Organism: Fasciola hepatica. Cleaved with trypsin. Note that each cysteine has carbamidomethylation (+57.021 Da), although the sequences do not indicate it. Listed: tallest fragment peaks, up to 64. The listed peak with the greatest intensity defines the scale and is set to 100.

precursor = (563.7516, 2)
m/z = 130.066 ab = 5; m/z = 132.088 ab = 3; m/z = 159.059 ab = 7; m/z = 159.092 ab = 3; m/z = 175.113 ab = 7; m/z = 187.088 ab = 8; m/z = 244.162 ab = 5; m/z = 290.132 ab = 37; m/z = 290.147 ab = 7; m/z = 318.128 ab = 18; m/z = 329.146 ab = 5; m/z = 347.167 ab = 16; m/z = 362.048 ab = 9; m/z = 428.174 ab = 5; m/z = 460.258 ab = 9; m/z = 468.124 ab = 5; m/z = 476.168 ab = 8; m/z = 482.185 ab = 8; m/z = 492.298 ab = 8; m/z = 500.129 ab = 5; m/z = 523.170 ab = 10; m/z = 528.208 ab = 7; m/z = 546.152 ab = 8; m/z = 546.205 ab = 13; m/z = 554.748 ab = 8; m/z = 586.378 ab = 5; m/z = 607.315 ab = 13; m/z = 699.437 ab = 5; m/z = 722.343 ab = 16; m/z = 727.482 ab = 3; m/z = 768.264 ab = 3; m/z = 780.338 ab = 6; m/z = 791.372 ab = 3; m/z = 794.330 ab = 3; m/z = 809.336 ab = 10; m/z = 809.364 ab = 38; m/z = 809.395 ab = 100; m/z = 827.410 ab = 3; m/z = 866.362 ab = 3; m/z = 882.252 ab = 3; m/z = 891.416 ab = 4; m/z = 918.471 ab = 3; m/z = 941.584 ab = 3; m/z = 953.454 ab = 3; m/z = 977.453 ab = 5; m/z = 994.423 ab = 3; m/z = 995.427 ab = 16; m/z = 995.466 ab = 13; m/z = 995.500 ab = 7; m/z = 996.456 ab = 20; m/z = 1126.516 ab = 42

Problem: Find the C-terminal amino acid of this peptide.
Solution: R (arginine).

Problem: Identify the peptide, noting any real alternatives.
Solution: MWSDFLGDR [very high]

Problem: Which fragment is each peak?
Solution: 809.364 -> y7 | 290.132 -> a2 | 318.128 -> b2 | 347.167 -> y3 | 722.343 -> y6 | 995.466 -> y8 | 607.315 -> y5 | 460.258 -> y4 | 554.748 -> precursor-H2O(2+) | 290.147 -> y2 | 780.338 -> b6 | 977.453 -> y8-H2O | 159.092 -> imm W | 791.372 -> y7-H2O

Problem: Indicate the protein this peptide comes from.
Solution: Glutathione S-transferase class-mu 26 kDa isozyme 47 (P31670), residues 132 to 140 (other genes whose proteins hold it: 5).

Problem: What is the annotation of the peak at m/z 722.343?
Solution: Ion: y6. m/z: 722.343. Corresponds to the last 6 residues (DFLGDR), charge 1+.